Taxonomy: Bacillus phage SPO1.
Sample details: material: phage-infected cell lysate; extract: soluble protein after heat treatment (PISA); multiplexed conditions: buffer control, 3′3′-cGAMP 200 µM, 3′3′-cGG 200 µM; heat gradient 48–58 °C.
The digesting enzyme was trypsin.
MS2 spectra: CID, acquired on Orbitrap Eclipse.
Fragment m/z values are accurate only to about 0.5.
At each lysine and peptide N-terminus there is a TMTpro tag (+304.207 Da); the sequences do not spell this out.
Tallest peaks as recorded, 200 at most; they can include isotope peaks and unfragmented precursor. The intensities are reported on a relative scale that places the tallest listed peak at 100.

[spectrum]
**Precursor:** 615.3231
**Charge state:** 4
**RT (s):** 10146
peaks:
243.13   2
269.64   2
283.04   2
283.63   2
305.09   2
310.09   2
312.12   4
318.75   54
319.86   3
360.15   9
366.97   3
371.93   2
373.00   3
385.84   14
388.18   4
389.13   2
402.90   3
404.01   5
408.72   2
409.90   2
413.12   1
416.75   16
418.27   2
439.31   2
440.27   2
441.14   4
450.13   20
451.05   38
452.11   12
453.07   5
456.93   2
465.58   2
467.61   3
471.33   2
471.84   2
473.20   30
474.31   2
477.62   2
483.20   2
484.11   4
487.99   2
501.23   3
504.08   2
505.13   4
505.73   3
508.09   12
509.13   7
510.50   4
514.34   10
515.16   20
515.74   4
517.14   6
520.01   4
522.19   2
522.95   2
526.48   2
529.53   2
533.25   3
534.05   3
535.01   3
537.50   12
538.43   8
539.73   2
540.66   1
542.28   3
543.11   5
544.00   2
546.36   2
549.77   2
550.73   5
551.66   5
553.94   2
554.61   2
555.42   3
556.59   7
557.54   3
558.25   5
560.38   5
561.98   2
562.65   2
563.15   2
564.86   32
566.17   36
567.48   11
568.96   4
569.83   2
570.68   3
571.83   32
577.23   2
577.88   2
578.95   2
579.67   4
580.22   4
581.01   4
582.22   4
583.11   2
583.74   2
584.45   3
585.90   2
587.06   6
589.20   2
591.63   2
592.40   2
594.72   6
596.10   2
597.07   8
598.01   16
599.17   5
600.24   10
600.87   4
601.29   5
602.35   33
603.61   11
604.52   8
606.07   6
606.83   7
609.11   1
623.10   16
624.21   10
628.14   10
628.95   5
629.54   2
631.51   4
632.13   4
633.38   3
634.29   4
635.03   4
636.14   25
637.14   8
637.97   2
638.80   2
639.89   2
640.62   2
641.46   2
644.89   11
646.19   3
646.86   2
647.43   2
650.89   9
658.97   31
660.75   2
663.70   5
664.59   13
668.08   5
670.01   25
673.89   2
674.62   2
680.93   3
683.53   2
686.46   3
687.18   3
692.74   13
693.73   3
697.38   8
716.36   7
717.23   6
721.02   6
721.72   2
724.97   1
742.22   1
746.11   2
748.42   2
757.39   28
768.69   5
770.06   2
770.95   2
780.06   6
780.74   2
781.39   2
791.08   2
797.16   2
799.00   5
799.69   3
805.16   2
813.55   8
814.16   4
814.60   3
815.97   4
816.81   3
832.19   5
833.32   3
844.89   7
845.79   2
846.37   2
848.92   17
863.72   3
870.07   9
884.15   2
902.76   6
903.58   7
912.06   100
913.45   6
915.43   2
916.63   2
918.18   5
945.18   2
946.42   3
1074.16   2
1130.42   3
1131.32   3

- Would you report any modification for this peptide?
  Yes, this peptide carries oxidation on M1 and oxidation on M13.

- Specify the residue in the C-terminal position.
  Lysine, i.e. K.

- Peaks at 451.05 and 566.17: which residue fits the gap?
  The distance between the peaks is 115.12, which fits the residue mass of aspartate (D), 115.03.

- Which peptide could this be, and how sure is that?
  {"M(ox)IAPVLEELDQEM(ox)GDK": "99%"}

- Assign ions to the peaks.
  y1 451.05 | y2 566.17 | y3 623.10 | y4^2 385.84 | y5^2 450.13 | y6^2 514.34 | y7^2 571.83 | y8^2 628.14 | y9^2 692.74 | y10^2 757.39 | y11^2 813.55 | y13^2 912.06 | b3 636.14 | b3^2 318.75 | b5 832.19 | b5^2 416.75 | b6^2 473.20 | b8^2 602.35 | b9^2 658.97 | b3 M+1 637.14 | b5 M+1 833.32

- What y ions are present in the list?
  y1, y2, y3, y4, y5, y6, y7, y8, y9, y10, y11 and y13.

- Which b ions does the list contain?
  b3, b5, b6, b8 and b9.